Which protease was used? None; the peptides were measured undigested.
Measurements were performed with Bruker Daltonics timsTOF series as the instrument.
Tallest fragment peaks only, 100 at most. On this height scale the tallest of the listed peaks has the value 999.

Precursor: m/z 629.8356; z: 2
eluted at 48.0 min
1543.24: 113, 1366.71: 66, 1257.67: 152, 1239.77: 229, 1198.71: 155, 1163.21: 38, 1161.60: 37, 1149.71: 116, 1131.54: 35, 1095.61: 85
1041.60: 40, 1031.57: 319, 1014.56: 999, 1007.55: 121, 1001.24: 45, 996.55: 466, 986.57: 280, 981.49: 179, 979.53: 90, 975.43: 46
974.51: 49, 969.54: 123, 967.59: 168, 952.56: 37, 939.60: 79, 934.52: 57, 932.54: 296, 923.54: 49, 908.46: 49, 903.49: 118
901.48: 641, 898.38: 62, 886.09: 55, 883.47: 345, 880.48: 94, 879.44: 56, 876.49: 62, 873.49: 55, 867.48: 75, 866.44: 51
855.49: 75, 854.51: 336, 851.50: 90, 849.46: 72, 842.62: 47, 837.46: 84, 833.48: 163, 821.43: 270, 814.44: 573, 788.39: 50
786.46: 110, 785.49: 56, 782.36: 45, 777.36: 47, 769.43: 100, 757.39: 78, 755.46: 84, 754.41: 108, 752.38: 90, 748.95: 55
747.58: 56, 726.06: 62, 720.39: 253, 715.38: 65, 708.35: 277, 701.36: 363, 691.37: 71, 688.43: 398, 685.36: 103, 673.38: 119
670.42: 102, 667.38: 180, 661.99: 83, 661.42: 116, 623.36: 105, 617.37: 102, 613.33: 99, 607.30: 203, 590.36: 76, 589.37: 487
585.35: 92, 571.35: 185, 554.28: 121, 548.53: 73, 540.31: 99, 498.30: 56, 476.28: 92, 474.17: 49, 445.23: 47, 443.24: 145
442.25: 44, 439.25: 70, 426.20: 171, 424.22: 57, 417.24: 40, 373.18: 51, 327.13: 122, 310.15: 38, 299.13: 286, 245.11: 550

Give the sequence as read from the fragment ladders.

The uncharged mass of the precursor at m/z 629.8356 (2+) is 1257.657 Da.

y ions in order from the C-terminus, measured from water plus a proton (19.018):
y2 245.11: +226.09 = a gap consistent with E + P
y4 445.23: +200.12 = a gap consistent with L/I + S, or T + V
y ion 833.48: +388.25 = residues not identified by this step
y ion 932.54: +99.06 = V
y ion 1095.61: +163.07 = Y
MH+ exceeds the last y ion by 163.05, corresponding to Y

b ladder from the N-terminus, baseline proton = 1.007:
b2 327.13: +326.12 = maybe Y + Y
b3 426.20: +99.07 = V
b4 554.28: +128.08 = K
b5 701.36: +147.08 = F
b6 814.44: +113.08 = L/I
b7 901.48: +87.04 = S
b8 1014.56: +113.08 = L/I
From the final b ion to the full peptide (MH+, water subtracted): 226.09 = a gap consistent with E + P

Combined: YYVKFLSL<226.09>. These steps give only the mass of each gap. Mass does not tell L from I, so L stands for either.

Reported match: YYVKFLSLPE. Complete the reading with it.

Gap 226.09 -> PE (226.095)
Calculated mass 1257.665 Da; observed 1257.657 Da.

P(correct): 99%
Identified fragments:
245.11 y2
299.13 a2
327.13 b2
417.24 y7++
426.20 b3
445.23 y4
476.28 internal KFLS
540.31 y5-H2O
554.28 b4
701.36 b5
786.46 a6
814.44 b6
833.48 y7
873.49 a7
883.47 b7-H2O
901.48 b7
932.54 y8
986.57 a8
996.55 b8-H2O
1014.56 b8
1095.61 y9